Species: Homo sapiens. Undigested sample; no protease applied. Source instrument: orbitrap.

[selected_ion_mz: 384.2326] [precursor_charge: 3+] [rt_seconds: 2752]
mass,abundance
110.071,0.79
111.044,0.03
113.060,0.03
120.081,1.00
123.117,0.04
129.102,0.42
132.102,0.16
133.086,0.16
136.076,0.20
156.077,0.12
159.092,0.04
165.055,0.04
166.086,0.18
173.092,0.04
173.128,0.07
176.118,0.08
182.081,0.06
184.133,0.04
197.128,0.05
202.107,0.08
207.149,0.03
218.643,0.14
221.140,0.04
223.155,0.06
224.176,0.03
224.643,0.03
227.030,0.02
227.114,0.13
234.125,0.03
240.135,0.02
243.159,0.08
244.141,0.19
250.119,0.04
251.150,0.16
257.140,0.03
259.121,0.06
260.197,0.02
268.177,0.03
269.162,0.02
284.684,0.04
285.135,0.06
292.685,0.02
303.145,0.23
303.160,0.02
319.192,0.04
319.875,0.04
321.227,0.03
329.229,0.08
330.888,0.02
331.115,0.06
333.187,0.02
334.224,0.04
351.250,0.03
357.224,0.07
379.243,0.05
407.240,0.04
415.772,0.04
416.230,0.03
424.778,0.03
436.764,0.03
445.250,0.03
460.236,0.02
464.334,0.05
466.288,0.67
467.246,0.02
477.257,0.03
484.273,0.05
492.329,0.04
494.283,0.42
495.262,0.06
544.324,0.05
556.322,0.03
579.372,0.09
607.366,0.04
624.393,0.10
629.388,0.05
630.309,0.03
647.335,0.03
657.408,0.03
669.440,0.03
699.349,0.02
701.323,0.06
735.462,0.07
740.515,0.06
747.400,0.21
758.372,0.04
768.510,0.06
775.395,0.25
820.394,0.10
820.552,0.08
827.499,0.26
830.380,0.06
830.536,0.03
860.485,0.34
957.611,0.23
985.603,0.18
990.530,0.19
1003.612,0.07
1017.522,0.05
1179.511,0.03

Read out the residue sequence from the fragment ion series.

The precursor's neutral mass is 1149.676 Da, given m/z 384.2326 and charge 3+.

Reading from the C-terminal end, the y series starts at water plus a proton (19.018):
y1 166.086: +147.068 = F
y2 303.145: +137.059 = H
y3 416.230: +113.085 = L/I
y4 544.324: +128.094 = K
y5 657.408: +113.084 = L/I
From the final y ion to the whole peptide (MH+): 493.28 = a gap of unknown composition

Start at 1.007 (a proton) and follow the b series from the N-terminus:
b2 244.141: +243.134 = maybe D + K, or R + S; order not shown
b3 357.224: +113.083 = L/I
b4 494.283: +137.059 = H
b5 607.366: +113.083 = L/I
b6 735.462: +128.096 = K
b8 985.603: +250.141 = maybe H + L/I; order not shown
Taking water and the last b ion from MH+ leaves 147.07 = F

Sequence with mass gaps: <243.134>LHLKLHF. Mass does not tell L from I, so L stands for either.

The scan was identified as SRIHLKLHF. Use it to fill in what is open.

Gap 243.134 -> SR (243.133)
The peptide's calculated mass is 1149.677 Da.

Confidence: 99%
Fragment ions: 110.071 [Imm-H]; 120.081 [Imm-F]; 166.086 [y1]; 227.114 [b2-NH3]; 244.141 [b2]; 285.135 [y2-H2O]; 303.145 [y2]; 329.229 [a3]; 357.224 [b3]; 379.243 [int. HLK]; 415.772 [b7-H2O++]; 416.230 [y3]; 424.778 [b7++]; 466.288 [a4]; 477.257 [b4-NH3]; 492.329 [int. IHLK]; 494.283 [b4]; 544.324 [y4]; 579.372 [a5]; 607.366 [b5]; 657.408 [y5]; 735.462 [b6]; 830.536 [b7-H2O]; 957.611 [a8]; 985.603 [b8]